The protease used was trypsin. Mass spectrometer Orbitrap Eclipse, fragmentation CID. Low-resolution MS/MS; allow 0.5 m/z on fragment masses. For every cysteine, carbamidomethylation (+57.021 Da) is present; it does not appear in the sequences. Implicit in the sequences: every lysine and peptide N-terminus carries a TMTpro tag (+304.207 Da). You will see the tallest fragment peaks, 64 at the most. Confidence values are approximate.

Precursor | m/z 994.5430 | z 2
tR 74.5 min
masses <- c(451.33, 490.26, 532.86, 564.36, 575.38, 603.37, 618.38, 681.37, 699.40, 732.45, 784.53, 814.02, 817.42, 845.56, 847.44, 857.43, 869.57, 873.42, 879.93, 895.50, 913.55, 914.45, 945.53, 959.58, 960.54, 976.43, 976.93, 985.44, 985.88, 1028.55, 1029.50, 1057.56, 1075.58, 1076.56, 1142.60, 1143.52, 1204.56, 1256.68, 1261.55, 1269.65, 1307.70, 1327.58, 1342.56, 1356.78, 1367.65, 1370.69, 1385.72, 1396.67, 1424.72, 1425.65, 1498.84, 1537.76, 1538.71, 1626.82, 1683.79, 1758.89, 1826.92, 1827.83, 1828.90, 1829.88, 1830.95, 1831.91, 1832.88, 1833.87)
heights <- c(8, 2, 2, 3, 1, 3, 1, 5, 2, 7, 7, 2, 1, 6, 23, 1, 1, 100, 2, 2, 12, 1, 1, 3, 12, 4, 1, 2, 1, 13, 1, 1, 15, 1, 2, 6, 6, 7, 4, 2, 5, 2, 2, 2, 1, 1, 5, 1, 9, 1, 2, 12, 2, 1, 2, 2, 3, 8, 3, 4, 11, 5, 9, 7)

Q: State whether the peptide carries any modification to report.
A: None.

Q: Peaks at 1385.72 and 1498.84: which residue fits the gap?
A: Gap: 113.12 | Match: leucine or isoleucine (L/I) | Residue mass: 113.08

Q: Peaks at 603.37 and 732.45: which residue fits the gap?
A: Gap 129.08: glutamate (E), residue mass 129.04.

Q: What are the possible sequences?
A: GQLELDDEGYLK (confidence 0.99)

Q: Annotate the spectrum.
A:
- 451.33: y1+
- 490.26: b2+
- 564.36: y2+
- 575.38: a3+
- 603.37: b3+
- 732.45: b4+
- 784.53: y4+
- 845.56: b5+
- 895.50: y5-H2O+
- 913.55: y5+
- 914.45: y5+ isotope
- 960.54: b6+
- 1028.55: y6+
- 1029.50: y6+ isotope
- 1057.56: b7-H2O+
- 1075.58: b7+
- 1076.56: b7+ isotope
- 1143.52: y7+
- 1204.56: b8+
- 1256.68: y8+
- 1261.55: b9+
- 1385.72: y9+
- 1424.72: b10+
- 1425.65: b10+ isotope
- 1498.84: y10+
- 1537.76: b11+
- 1538.71: b11+ isotope

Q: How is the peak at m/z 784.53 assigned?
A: You are looking at y4+ at m/z 784.53, which corresponds to the last 4 residues (GYLK), charge 1+.

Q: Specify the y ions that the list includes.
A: y1, y2, y4, y5, y6, y7, y8, y9 and y10.